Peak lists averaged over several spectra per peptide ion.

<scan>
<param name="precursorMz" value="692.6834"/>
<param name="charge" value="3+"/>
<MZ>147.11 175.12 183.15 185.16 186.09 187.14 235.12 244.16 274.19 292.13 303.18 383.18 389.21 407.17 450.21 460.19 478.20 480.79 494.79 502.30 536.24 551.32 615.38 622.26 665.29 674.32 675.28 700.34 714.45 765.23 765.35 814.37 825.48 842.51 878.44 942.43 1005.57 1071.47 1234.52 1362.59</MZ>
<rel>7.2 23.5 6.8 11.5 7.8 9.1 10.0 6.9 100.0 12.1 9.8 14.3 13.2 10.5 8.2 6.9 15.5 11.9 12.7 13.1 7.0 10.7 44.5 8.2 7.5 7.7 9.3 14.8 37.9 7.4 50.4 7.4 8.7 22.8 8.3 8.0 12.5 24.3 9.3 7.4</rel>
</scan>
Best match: GDLERQN[Deamidated]QEYQVLLDVR (very strong)
Calculated mass: 2075.0283 Da; Cleavages seen: 10 of 16; Stretches of unproven order: G1-N7
Fragment ions: 175.12: y1, 274.19: y2, 389.21: y3, 502.30: y4, 615.38: y5, 714.45: y6, 842.51: y7, 1005.57: y8, 814.37: b7, 942.43: b8, 1071.47: b9, 536.24: b9 2+, 1234.52: b10, 1362.59: b11, 825.48: y7-NH3, 292.13: internal YQ

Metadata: In terms of species, the sample is from Escherichia coli. Fragmented by HCD.